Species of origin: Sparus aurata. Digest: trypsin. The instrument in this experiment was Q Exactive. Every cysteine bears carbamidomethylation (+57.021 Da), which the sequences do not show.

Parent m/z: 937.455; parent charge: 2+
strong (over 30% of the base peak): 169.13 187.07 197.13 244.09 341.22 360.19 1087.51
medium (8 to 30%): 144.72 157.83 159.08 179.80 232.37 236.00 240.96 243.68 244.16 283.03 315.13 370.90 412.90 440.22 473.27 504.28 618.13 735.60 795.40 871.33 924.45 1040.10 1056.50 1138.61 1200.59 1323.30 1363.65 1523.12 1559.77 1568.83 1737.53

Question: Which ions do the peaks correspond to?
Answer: y(2) 244.16; y(3) 341.22; y(4) 504.28; y(6) 795.40; y(7) 924.45; y(8) 1087.51; y(9) 1200.59; y(10) 1363.65; y(12) 1559.77; b(2) 187.07; b(3) 244.09; b(4) 315.13; a(2) 159.08; int(PV-CO) 169.13; int(PV) 197.13; int(PVY) 360.19; int(YLY) 440.22; int(PVYL) 473.27

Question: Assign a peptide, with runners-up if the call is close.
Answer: DAGAPVYLYEYQYPPK (99%)

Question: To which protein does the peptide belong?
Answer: Carboxylesterase type B domain-containing protein (A0A671U713), residues 839 to 854 (not unique: other genes encoding it, 11).

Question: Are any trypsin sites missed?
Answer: Zero missed sites.